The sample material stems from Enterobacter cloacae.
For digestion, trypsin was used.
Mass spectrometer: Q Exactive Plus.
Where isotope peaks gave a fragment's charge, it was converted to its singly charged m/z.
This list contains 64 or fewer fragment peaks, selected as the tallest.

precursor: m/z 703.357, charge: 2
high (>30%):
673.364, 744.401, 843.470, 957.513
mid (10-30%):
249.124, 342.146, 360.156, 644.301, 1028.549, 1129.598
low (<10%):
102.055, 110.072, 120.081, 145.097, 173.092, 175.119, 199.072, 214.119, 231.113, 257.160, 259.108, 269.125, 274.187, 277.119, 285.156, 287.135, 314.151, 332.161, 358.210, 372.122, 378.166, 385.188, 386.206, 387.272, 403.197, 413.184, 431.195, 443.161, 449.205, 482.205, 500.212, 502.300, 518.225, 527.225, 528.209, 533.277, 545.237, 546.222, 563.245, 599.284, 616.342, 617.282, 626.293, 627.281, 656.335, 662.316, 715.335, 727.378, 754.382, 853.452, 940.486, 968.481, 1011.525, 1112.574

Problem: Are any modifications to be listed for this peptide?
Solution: No reportable modification.

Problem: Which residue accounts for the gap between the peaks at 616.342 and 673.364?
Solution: Difference 57.022, in line with glycine (G) (residue mass 57.021).

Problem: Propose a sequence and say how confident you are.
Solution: {"EFTANVAGNDLVR": "very high"}

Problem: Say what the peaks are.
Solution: 102.055 = a(1) | 120.081 = imm(F) | 145.097 = int. TA-CO | 173.092 = int. TA | 175.119 = y(1) | 214.119 = int. NV | 249.124 = a(2) | 257.160 = y(2)-NH3 | 259.108 = b(2)-H2O | 269.125 = int. TAN-H2O | 274.187 = y(2) | 277.119 = b(2) | 285.156 = int. ANV | 287.135 = int. TAN | 360.156 = b(3)-H2O | 378.166 = b(3) | 386.206 = int. TANV | 387.272 = y(3) | 431.195 = b(4)-H2O | 449.205 = b(4) | 502.300 = y(4) | 545.237 = b(5)-H2O | 546.222 = b(5)-NH3 | 563.245 = b(5) | 616.342 = y(5) | 644.301 = b(6)-H2O | 656.335 = y(6)-NH3 | 662.316 = b(6) | 673.364 = y(6) | 715.335 = b(7)-H2O | 727.378 = y(7)-NH3 | 744.401 = y(7) | 843.470 = y(8) | 940.486 = y(9)-NH3 | 957.513 = y(9) | 1011.525 = y(10)-NH3 | 1028.549 = y(10) | 1112.574 = y(11)-NH3 | 1129.598 = y(11)

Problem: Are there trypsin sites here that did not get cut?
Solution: Missed sites: 0.

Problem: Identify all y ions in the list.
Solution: y1, y2, y3, y4, y5, y6, y7, y8, y9, y10 and y11.

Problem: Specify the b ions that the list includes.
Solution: b2, b3, b4, b5 and b6.